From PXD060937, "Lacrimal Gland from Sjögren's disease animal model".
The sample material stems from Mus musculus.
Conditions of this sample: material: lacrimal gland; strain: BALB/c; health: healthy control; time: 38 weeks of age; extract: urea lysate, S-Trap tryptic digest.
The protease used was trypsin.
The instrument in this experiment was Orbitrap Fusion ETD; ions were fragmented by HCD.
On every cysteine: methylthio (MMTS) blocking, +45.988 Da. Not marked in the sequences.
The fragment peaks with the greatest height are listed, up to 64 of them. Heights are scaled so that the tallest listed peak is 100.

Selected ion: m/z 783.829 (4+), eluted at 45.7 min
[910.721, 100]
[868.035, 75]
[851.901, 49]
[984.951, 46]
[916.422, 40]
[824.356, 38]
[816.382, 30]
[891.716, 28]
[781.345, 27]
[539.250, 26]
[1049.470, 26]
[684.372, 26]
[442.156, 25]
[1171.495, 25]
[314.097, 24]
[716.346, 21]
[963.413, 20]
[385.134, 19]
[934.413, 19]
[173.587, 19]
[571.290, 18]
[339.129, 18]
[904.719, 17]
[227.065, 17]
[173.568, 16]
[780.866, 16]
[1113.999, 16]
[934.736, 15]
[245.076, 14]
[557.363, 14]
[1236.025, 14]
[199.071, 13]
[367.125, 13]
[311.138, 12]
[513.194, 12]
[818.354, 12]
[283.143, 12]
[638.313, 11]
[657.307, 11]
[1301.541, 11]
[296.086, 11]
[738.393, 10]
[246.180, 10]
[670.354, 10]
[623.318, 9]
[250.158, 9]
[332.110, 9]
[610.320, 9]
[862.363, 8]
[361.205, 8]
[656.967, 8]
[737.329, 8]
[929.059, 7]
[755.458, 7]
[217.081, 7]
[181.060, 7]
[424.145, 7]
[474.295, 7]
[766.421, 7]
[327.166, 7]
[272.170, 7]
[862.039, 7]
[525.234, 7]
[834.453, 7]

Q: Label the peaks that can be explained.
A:
mz,ion
217.08,a2
227.07,b2-H2O
245.08,b2
250.16,y4++
272.17,y2
314.10,b3-H2O
332.11,b3
385.13,b4-H2O
442.16,b5-H2O
513.19,b6-H2O
623.32,y11++
656.97,y18+++
657.31,y18+++ 13C
716.35,y13++
780.87,y14++
781.35,y21+++
816.38,y15++
824.36,y22+++
851.90,y16++
868.04,y23+++
891.72,y24+++
910.72,y25+++
916.42,y17++
934.41,y26+++
963.41,y27+++
984.95,y18++
1049.47,y19++
1114.00,y20++
1171.50,y21++
1236.03,y22++
1301.54,y23++

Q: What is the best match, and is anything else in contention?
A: EDSAGAMEDEEHEAAEGEQESATTEARPR (99%)

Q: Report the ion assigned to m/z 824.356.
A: The peak at m/z 824.356 is assigned to y22+++, which represents the last 22 residues (EDEEHEAAEGEQESATTEARPR), charge 3+.

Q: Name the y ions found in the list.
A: y2, y4, y11, y13, y14, y15, y16, y17, y18, y19, y20, y21, y22, y23, y24, y25, y26 and y27.

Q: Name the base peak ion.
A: The ion at m/z 910.721 is y25+++, corresponding to the last 25 residues (GAMEDEEHEAAEGEQESATTEARPR), charge 3+.

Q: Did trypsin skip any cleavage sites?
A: No.